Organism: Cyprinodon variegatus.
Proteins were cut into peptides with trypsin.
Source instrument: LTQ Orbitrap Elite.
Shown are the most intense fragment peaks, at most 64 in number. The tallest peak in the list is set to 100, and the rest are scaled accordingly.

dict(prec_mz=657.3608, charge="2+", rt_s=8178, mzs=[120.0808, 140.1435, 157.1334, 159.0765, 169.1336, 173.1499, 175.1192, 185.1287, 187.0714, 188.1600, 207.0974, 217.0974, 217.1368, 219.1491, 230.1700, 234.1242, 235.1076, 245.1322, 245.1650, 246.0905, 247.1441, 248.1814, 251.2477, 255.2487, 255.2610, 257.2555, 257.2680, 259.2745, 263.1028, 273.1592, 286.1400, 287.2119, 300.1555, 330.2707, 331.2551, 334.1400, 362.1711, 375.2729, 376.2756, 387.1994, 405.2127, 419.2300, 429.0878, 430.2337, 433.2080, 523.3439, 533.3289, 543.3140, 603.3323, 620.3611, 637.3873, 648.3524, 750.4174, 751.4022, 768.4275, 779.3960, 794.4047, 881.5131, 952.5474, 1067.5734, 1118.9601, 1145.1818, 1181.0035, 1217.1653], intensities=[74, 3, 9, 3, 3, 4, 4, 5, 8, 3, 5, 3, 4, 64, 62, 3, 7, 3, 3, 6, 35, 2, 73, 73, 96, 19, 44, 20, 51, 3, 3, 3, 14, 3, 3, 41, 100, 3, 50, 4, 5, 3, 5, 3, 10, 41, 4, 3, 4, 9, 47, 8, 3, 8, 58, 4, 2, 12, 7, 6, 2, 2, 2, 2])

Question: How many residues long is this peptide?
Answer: The peptide has 9 residues.

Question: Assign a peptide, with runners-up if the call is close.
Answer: VFDAIMNFK(tmt), probability 99%

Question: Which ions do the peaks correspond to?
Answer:
- 362.17: b3
- 120.08: F immonium
- 219.15: a2
- 230.17: whole tag
- 768.43: y4
- 263.10: int(FD)
- 376.28: y1
- 637.39: y3
- 334.14: int(FDA)
- 523.34: y2
- 247.14: b2
- 300.16: int(DAI)
- 881.51: y5
- 433.21: b4
- 157.13: int(AI-CO)
- 620.36: y3-NH3
- 751.40: y4-NH3
- 648.35: precursor-H2O^2
- 187.07: int(DA)
- 952.55: y6
- 235.11: int(FD-CO)
- 1067.57: y7
- 246.09: int(MN)
- 405.21: a4
- 185.13: int(AI)
- 217.14: int(IM-CO)
- 159.08: int(DA-CO)
- 750.42: y4-H2O
- 245.13: int(IM)

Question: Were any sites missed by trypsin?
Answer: No.